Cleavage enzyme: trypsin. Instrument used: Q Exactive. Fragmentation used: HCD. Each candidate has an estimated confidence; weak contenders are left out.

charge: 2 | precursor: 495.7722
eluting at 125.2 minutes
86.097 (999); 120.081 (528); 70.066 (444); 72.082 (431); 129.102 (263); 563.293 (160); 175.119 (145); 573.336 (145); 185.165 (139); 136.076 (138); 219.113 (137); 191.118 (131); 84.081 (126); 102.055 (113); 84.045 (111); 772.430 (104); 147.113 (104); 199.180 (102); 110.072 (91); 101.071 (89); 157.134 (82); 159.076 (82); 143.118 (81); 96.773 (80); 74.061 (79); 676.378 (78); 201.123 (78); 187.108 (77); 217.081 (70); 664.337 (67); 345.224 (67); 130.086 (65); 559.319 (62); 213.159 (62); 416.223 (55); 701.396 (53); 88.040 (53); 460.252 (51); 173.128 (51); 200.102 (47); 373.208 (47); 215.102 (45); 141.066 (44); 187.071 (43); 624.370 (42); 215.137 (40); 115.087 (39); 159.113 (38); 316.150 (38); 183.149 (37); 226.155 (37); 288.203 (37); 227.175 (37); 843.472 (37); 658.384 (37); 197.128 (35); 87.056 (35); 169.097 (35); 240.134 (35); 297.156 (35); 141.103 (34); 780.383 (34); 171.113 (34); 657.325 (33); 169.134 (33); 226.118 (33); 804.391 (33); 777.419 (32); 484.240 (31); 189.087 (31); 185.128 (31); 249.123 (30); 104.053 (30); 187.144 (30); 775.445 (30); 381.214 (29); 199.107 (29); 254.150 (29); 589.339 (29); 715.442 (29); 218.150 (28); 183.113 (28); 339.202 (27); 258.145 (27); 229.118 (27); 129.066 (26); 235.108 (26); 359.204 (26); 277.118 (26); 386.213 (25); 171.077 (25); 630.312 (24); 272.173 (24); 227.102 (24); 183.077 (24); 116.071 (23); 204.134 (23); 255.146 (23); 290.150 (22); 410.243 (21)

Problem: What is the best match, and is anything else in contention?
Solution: FAAQLDGLR
Reliability: confident, 99%

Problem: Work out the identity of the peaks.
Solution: [(84.045, "Q-NH3 immonium"), (86.097, "L/I immonium"), (88.040, "D immonium"), (101.071, "Q immonium"), (120.081, "F immonium"), (175.119, "y1"), (191.118, "a2"), (219.113, "b2"), (288.203, "y2"), (290.150, "b3"), (345.224, "y3"), (460.252, "y4"), (573.336, "y5"), (701.396, "y6"), (772.430, "y7"), (843.472, "y8")]

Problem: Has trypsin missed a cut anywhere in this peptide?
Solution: None were missed.

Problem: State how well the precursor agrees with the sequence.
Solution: The calculated m/z equals 495.7720; accordingly, the error equals +0.4 ppm.